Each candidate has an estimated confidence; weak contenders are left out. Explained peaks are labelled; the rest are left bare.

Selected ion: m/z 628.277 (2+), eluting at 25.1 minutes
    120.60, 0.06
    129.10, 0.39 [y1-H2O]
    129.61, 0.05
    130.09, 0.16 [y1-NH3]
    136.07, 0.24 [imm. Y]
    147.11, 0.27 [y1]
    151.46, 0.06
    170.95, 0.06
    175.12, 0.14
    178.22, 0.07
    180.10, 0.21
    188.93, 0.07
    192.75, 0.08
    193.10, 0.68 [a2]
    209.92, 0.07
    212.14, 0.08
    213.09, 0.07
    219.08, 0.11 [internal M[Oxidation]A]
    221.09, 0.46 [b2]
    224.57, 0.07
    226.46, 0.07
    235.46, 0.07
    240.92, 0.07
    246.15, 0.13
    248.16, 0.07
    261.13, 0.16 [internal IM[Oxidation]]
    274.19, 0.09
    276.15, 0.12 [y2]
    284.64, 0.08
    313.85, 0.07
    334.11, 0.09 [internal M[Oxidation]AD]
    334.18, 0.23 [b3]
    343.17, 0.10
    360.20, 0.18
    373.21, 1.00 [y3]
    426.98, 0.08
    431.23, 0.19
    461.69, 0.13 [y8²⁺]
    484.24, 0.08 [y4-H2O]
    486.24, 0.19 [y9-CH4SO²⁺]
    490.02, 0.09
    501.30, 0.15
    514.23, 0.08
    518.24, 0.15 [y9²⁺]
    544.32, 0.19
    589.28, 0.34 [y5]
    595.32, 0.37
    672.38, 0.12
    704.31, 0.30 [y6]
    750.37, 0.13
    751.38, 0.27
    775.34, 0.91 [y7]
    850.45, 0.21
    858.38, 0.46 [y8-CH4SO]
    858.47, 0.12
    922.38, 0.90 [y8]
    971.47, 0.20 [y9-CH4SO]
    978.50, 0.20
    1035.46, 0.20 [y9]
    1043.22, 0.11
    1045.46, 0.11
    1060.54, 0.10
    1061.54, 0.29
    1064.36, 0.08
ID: GYIM[Oxidation]ADSEPEK (0.99)
Elemental formula: C53H82N12O21S
Calculated mass: 1254.5438 Da
Bonds covered: 8 of 10
Protein: histidine kinase (Fjoh_2316, A5FHH5)
Protein positions: 574-584
Species: Flavobacterium johnsoniae
Order not shown by the fragments: G1-Y2, S7-E8

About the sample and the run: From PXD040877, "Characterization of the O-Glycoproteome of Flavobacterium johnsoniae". The origin of the sample is Flavobacterium johnsoniae UW101. Conditions of this sample: strain: UW101; extract: SDS-PAGE gel bands, trypsin digest. The protease here was trypsin. Measured on Orbitrap Fusion Lumos.